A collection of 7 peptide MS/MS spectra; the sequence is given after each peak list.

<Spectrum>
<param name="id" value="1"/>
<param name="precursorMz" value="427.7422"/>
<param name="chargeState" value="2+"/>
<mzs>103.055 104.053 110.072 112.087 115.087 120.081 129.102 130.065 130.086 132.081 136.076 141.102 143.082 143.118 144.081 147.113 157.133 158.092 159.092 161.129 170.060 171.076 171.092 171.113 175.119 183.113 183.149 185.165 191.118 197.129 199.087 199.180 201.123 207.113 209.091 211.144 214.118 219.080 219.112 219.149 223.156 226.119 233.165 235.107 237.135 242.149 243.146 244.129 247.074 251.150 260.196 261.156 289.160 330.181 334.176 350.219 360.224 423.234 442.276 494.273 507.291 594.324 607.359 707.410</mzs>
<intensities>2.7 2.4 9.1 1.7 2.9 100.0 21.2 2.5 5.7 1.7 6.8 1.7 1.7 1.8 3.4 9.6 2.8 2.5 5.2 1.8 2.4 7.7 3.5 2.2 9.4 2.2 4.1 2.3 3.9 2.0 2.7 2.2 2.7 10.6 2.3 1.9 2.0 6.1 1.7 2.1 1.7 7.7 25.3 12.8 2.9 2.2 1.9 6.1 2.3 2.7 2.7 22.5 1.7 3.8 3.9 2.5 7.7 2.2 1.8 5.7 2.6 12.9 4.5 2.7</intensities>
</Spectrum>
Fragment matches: 147.113 y1+ +K; 360.224 y3+ +VN; 507.291 y4+ +F; 707.410 y6+ +LS; 261.156 b2+ +FL; 594.324 b5+ +SFV; 129.102 y1-H2O+; 130.086 y1-NH3+; 244.129 y2-NH3+; 243.146 b2-H2O+; 330.181 b3-H2O+; 233.165 a2+; 183.113 internal LS-H2O; 201.123 internal LS; 207.113 internal SF-CO; 214.118 internal VN; 235.107 internal SF; 334.176 internal SFV; 120.081 Imm-F
What it could be:
- FLSFVNK: secure
Calculated mass: 853.4698 Da
Precursor error: +0.1 ppm
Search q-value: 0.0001

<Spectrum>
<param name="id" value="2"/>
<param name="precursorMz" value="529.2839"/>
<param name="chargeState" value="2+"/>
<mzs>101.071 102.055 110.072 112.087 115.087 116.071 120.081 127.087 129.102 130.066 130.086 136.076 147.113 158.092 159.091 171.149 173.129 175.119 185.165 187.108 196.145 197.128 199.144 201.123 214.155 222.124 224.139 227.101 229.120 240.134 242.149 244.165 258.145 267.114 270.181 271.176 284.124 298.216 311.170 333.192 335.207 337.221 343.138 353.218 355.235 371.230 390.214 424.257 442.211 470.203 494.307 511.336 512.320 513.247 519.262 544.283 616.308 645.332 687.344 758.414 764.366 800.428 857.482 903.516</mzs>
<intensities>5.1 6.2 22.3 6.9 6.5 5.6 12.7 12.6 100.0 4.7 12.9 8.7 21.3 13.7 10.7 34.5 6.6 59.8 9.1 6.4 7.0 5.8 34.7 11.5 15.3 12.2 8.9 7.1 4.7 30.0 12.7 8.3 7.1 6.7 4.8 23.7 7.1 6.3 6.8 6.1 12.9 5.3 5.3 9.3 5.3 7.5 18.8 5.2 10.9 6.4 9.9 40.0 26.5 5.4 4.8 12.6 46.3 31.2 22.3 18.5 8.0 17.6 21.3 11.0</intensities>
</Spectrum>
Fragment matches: 147.113 y1+ +K; 333.192 y2+ +W; 390.214 y3+ +G; 519.262 y4+ +E; 616.308 y5+ +P; 687.344 y6+ +A; 800.428 y7+ +L; 258.145 b2+ +EK; 371.230 b3+ +L; 129.102 y1-H2O+; 130.086 y1-NH3+; 240.134 b2-H2O+; 353.218 b3-H2O+; 424.257 b4-H2O+; 102.055 a1+; 284.124 internal PEG; 470.203 internal PEGW; 159.091 Imm-W
What it could be:
- EKLAPEGWK: probable
Calculated mass: 1056.5604 Da
Precursor error: -6.8 ppm
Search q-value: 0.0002

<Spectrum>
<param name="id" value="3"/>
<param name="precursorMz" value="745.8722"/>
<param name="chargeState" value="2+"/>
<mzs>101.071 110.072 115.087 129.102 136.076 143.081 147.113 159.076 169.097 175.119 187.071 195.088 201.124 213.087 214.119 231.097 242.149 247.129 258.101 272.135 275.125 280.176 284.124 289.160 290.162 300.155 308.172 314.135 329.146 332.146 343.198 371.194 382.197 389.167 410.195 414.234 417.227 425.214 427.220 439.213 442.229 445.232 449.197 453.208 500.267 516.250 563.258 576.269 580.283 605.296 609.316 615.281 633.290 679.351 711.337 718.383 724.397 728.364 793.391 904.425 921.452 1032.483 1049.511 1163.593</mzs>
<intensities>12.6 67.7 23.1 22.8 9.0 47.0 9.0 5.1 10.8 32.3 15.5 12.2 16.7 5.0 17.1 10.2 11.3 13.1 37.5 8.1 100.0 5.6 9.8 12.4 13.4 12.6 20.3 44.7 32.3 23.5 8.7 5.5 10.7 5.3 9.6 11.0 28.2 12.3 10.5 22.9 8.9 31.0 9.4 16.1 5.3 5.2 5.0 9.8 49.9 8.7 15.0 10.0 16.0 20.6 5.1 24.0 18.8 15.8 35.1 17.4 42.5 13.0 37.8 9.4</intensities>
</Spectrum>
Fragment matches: 175.119 y1+ +R; 289.160 y2+ +N; 580.283 y4+ +YQ; 679.351 y5+ +V; 793.391 y6+ +N; 921.452 y7+ +Q; 1049.511 y8+ +Q; 143.081 b2+ +AA; 214.119 b3+ +A; 329.146 b4+ +D; 442.229 b5+ +L; 272.135 y2-NH3+; 563.258 y4-NH3+; 904.425 y7-NH3+; 1032.483 y8-NH3+; 115.087 a2+; 414.234 a5+; 300.155 internal ADL; 371.194 internal AADL; 101.071 Imm-Q; 136.076 Imm-Y
What it could be:
- AAADLQQNVYQNR: secure
Calculated mass: 1489.7274 Da
Precursor error: +1.7 ppm
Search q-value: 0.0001

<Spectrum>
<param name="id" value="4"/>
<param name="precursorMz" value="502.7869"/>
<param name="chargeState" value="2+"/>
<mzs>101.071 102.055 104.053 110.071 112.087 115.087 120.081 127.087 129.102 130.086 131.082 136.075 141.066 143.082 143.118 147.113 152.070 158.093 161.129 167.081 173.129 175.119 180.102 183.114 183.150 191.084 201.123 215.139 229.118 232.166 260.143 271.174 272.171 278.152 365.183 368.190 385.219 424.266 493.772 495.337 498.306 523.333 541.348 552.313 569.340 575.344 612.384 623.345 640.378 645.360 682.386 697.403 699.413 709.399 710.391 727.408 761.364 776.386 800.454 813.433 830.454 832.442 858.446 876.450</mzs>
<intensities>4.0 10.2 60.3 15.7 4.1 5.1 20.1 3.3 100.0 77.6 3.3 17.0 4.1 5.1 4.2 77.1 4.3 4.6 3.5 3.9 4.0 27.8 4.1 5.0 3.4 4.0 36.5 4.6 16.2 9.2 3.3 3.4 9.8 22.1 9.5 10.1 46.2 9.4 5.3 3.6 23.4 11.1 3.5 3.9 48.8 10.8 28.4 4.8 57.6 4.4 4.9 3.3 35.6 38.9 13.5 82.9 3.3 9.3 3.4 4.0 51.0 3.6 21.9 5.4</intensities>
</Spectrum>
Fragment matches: 147.113 y1+ +K; 278.152 y2+ +M; 365.183 y3+ +S; 368.190 y7++; 385.219 b3+ +RLD; 498.306 b4+ +I; 569.340 b5+ +A; 640.378 b6+ +A; 727.408 b7+ +S; 858.446 b8+ +M; 129.102 y1-H2O+; 130.086 y1-NH3+; 260.143 y2-H2O+; 830.454 y8-H2O+; 552.313 b5-NH3+; 623.345 b6-NH3+; 709.399 b7-H2O+; 710.391 b7-NH3+; 541.348 a5+; 612.384 a6+; 699.413 a7+; 493.772 prec-H2O++; 115.087 internal AA-CO; 143.082 internal AA; 201.123 internal LD-CO; 229.118 internal LD; 104.053 Imm-M; 112.087 Imm-R-NH3
What it could be:
- RLDIAASMK: probable
Calculated mass: 1003.5485 Da
Precursor error: +10.7 ppm
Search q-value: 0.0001

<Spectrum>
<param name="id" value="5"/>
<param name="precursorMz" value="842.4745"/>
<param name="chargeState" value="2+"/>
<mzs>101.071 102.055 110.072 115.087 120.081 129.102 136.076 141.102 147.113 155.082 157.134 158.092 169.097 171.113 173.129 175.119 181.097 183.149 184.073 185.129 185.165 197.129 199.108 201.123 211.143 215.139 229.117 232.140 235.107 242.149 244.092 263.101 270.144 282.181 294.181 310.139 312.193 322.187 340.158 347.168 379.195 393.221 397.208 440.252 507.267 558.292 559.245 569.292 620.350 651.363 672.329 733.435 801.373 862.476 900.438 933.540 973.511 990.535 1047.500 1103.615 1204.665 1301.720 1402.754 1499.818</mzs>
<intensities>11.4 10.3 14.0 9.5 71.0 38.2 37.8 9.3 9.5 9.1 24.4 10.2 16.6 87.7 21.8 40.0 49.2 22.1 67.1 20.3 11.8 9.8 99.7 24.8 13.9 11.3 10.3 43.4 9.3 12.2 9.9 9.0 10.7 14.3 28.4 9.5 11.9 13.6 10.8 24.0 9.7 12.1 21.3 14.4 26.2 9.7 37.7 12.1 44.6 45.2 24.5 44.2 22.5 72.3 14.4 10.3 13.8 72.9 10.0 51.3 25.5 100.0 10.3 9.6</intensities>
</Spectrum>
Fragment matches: 175.119 y1+ +R; 322.187 y2+ +F; 393.221 y3+ +A; 507.267 y4+ +N; 620.350 y5+ +L; 733.435 y6+ +I; 862.476 y7+ +E; 990.535 y8+ +Q; 1103.615 y9+ +L; 1204.665 y10+ +T; 1301.720 y11+ +P; 651.363 y11++; 1402.754 y12+ +T; 1499.818 y13+ +P; 185.129 b2+ +IA; 282.181 b3+ +P; 158.092 y1-NH3+; 973.511 y8-NH3+; 157.134 a2+; 141.102 internal AP-CO; 169.097 internal AP; 171.113 internal PT-CO; 181.097 internal PT-H2O; 197.129 internal TL-H2O; 199.108 internal PT; 215.139 internal TL; 242.149 internal LQ; 270.144 internal APT; 294.181 internal PTL-H2O; 312.193 internal PTL; 397.208 internal PTPT; 440.252 internal PTLQ; 569.292 internal PTLQE; 101.071 Imm-Q; 102.055 Imm-E; 120.081 Imm-F
What it could be:
- IAPTPTLQEILNAFR: secure
Calculated mass: 1682.9356 Da
Precursor error: -0.7 ppm
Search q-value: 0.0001

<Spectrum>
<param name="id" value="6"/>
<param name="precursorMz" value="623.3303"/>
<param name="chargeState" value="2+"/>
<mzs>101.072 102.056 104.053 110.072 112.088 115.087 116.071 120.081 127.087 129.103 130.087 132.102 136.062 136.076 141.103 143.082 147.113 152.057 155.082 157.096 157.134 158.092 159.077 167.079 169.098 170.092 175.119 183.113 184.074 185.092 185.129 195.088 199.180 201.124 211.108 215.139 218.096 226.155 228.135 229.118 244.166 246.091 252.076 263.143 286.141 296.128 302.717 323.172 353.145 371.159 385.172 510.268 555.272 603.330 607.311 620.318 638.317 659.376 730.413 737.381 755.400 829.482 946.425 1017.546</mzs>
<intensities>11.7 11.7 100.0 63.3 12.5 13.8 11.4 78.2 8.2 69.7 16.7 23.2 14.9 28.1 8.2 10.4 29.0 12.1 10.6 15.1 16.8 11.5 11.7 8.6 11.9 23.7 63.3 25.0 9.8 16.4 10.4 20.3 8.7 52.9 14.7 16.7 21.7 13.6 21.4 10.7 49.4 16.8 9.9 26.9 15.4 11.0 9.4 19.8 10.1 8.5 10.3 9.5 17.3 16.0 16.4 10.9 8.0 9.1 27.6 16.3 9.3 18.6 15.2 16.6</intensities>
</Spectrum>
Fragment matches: 175.119 y1+ +R; 659.376 y5+; 730.413 y6+ +A; 829.482 y7+ +V; 1017.546 y9+ +GM; 229.118 b2+ +EV; 286.141 b3+ +G; 158.092 y1-NH3+; 211.108 b2-H2O+; 102.056 a1+; 201.124 a2+; 104.053 Imm-M; 112.088 Imm-R-NH3
What it could be:
- EVGMVAEELLR: secure
Calculated mass: 1244.6435 Da
Precursor error: +2.1 ppm
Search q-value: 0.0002

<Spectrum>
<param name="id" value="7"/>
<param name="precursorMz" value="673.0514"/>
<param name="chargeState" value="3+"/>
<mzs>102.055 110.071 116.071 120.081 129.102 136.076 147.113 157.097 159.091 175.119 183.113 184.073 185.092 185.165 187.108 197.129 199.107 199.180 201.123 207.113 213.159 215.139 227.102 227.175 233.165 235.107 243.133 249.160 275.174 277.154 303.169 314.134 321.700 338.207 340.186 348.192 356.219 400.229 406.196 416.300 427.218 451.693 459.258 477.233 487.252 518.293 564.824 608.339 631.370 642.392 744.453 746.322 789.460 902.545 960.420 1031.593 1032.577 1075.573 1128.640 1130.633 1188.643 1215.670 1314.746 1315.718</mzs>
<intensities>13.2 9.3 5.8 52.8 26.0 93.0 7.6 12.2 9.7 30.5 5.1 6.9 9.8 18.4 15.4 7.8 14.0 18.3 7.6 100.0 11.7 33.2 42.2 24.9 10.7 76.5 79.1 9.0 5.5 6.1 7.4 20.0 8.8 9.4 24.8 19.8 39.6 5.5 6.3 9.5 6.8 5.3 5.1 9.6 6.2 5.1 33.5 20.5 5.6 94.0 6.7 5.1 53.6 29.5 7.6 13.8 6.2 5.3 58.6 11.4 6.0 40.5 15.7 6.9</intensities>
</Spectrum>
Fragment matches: 175.119 y1+ +R; 416.300 y3+ +IK; 642.392 y5+ +PE; 321.700 y5++; 789.460 y6+ +F; 902.545 y7+ +L; 1031.593 y8+ +E; 1128.640 y9+ +P; 564.824 y9++; 1215.670 y10+ +S; 608.339 y10++; 1314.746 y11+ +V; 235.107 b2+ +AY; 348.192 b3+ +L; 477.233 b4+ +E; 207.113 a2+; 157.097 internal SP-CO; 185.092 internal SP; 185.165 internal LV-CO; 187.108 internal VS; 199.107 internal PE-CO; 199.180 internal LL-CO; 213.159 internal LV; 215.139 internal LE-CO; 227.102 internal PE; 227.175 internal LL; 243.133 internal LE; 249.160 internal YL-CO; 277.154 internal YL; 314.134 internal SPE; 338.207 internal LEL-H2O; 340.186 internal PEL; 356.219 internal LEL; 406.196 internal YLE; 427.218 internal SPEL; 487.252 internal PELF; 102.055 Imm-E; 120.081 Imm-F; 136.076 Imm-Y
What it could be:
- AYLELLVSPELFPEIKR: secure
Calculated mass: 2016.1296 Da
Precursor error: +1.4 ppm
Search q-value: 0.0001

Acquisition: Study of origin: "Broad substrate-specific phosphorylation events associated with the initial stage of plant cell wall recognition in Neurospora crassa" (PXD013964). The sample was obtained from Neurospora crassa. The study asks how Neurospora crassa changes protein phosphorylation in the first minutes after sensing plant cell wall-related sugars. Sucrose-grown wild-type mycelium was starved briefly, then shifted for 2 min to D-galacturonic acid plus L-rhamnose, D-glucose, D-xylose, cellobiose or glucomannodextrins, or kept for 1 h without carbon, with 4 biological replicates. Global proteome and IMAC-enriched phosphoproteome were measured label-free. Digest: trypsin. The mass spectrometer used for acquisition was Q Exactive.